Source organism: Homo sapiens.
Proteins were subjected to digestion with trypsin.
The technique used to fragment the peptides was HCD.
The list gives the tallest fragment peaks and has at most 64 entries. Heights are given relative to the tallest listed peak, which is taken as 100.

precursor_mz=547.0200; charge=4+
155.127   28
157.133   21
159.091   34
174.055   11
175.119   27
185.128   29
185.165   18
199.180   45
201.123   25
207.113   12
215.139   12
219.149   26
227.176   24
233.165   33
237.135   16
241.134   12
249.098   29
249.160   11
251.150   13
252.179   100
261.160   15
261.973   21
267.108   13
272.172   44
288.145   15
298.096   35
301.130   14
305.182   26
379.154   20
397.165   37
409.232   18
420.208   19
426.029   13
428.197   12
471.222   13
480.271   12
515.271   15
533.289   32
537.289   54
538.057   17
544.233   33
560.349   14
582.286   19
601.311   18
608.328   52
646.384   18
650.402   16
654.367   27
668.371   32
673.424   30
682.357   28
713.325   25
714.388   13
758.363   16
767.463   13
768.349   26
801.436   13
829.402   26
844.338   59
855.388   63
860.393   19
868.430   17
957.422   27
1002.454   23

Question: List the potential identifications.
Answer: HC(+57.02)VFQGDLLLFSC(+57.02)AGAHPR
Est. probability: 0.99

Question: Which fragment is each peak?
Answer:
175.12 y1
272.17 y2
298.10 b2
379.15 b3-H2O
397.17 b3
409.23 y3
428.20 y8++
480.27 y4
537.29 y5
544.23 b4
608.33 y6
768.35 y7
844.34 b7
855.39 y8
957.42 b8
1002.45 y9

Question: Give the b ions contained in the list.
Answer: b2, b3, b4, b7 and b8.